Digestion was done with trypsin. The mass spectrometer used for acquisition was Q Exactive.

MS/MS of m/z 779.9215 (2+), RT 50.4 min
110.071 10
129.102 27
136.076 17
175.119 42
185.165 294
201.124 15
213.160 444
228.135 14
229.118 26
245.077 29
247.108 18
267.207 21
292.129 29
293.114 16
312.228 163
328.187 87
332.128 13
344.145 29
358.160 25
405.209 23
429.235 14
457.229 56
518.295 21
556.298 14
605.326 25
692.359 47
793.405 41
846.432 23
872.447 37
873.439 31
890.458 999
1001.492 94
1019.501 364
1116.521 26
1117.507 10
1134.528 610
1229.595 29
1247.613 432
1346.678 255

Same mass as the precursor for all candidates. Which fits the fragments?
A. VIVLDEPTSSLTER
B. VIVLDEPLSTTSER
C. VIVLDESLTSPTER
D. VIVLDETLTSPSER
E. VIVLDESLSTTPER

(A)

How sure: 0.99
Ions assigned: y(1) = 175.119, a(2) = 185.165, internal SL = 201.124, b(2) = 213.160, internal LD = 229.118, internal DE = 245.077, b(3) = 312.228, internal VLD = 328.187, internal LDE = 358.160, y(3) = 405.209, internal VLDE = 457.229, y(4) = 518.295, y(5) = 605.326, y(6) = 692.359, y(7) = 793.405, y(8)-H2O = 872.447, y(8)-NH3 = 873.439, y(8) = 890.458, y(9)-H2O = 1001.492, y(9) = 1019.501, y(10)-H2O = 1116.521, y(10)-NH3 = 1117.507, y(10) = 1134.528, y(11)-H2O = 1229.595, y(11) = 1247.613, y(12) = 1346.678